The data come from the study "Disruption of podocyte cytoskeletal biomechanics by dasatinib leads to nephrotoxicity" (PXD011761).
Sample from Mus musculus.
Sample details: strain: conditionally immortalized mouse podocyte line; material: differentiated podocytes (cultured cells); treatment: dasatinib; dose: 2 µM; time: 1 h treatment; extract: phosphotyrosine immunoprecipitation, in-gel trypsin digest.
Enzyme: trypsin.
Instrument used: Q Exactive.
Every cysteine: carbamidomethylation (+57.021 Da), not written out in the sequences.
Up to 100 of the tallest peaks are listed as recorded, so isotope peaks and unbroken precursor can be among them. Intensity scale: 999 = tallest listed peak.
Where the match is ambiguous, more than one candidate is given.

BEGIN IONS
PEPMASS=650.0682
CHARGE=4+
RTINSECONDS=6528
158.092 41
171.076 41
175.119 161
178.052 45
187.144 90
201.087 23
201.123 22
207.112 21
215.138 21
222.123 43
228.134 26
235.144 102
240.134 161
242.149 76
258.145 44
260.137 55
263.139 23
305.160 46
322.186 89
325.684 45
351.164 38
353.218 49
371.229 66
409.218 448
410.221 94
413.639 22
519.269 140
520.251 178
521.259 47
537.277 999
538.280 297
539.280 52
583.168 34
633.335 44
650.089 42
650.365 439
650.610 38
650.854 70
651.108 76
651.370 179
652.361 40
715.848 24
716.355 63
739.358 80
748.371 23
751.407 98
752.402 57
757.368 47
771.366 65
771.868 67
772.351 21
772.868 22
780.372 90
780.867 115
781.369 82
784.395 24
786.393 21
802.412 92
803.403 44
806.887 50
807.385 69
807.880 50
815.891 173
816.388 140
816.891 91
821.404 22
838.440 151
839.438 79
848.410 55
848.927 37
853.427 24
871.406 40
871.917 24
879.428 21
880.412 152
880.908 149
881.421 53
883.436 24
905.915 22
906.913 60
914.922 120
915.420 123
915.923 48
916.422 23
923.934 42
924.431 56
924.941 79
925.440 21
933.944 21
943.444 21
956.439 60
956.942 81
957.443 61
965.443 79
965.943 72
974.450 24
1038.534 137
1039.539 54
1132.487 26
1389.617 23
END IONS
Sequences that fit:
- EKLQEEM[Oxidation]LQREEAESTLQSFR (99%)
Modified residues: oxidation on M7
Molecular formula: C108H177N31O41S
Theoretical neutral mass: 2596.2439 Da
Error: -0.1 ppm
Bond coverage: 13 of 20
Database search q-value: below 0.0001
Protein's organism: Mus musculus
Annotation: 158.092: y1-NH3+; 175.119: y1+; 187.144: TL-CO internal; 201.087: EA internal; 215.138: TL internal; 240.134: b2-H2O+; 242.149: LQ internal; 258.145: b2+; 260.137: y4-H2O++; 305.160: y2-NH3+; 322.186: y2+; 325.684: y5++; 353.218: b3-H2O+; 371.229: b3+; 409.218: y3+; 410.221: y3+ iso1; 519.269: y4-H2O+; 520.251: y4-NH3+; 521.259: y4-NH3+ iso1; 537.277: y4+; 538.280: y4+ iso1; 539.280: y4+ iso2; 633.335: y5-NH3+; 715.848: b11++; 739.358: b6-H2O+; 751.407: y6+; 757.368: b6+; 771.366: b12-H2O++; 771.868: b12-H2O++ iso1; 780.372: b12++; 806.887: b13-H2O++; 807.385: b13-NH3++; 807.880: b13-NH3++ iso1; 815.891: b13++; 816.388: b13++ iso1; 816.891: b13++ iso2; 838.440: y7+; 839.438: y7+ iso1; 871.406: b14-H2O++; 880.412: b14++; 880.908: b14++ iso1; 914.922: b15-H2O++; 915.420: b15-H2O++ iso1; 915.923: b15-H2O++ iso2; 916.422: b15-H2O++ iso3; 923.934: b15++; 924.431: b15++ iso1; 965.443: b16-H2O++; 965.943: b16-H2O++ iso1; 974.450: b16++